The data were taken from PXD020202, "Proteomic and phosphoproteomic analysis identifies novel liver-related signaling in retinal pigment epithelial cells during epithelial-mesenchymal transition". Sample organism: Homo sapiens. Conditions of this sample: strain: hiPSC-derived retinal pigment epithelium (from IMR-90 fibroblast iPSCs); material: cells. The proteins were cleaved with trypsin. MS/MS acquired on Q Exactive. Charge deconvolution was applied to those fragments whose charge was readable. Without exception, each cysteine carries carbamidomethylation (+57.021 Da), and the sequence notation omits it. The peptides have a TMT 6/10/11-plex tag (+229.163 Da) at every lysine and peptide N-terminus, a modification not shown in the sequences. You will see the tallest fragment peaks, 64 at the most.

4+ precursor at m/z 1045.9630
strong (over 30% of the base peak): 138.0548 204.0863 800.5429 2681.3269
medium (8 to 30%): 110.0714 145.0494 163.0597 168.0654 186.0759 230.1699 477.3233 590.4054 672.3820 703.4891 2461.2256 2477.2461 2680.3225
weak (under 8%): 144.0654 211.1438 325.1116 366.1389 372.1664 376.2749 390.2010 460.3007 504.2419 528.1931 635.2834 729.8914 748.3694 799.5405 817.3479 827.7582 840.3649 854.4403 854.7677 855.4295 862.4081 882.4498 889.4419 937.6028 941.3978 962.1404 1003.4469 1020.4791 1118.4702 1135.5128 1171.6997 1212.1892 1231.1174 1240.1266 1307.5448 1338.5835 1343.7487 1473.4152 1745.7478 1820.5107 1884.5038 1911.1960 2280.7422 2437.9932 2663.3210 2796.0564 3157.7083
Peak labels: 376.27 y1; 477.32 y2; 590.41 y3; 703.49 y4; 800.54 y5; 937.60 y6; 1171.70 y8; 1343.75 y10; 672.38 y10++; 729.89 y11++; 390.20 b1; 504.24 b2; 635.28 b3; 748.37 b4; 862.41 b5; 1020.48 b7; 1135.51 b8; 1307.54 b10; 460.30 y2-NH3; 1003.45 b7-NH3; 1118.47 b8-NH3; 138.05 ox HexNAc fragment; 144.07 ox HexNAc fragment; 168.07 ox HexNAc-2H2O; 186.08 ox HexNAc-H2O; 204.09 ox HexNAc; 366.14 ox HexHexNAc; 528.19 ox Hex2HexNAc; 962.14 Y2+++; 2681.33 Y1; 211.14 int. PL; 372.17 int. SFH; 110.07 immonium H; 230.17 cleaved tag
Proposed sequence: CNMIN[Glycan:HexNAc2Hex8]GTDGDSFHPLITK
Estimated probability: 90%
PTMs: an N-glycan of composition HexNAc2Hex8 on N5 | Chemical formula: C165[13C]8H280N28[15N]2O83S2 | Theoretical neutral mass: 4179.8262 Da | Precursor mass error: -0.8 ppm | Matched intensity: 75% | Backbone bonds with an ion: 14 of 17 | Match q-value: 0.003 | Protein: Lysosome membrane protein 2 (SCARB2, Q14108) | Order not fixed by the main ion series: G6-T7, G9-D10, S11-F12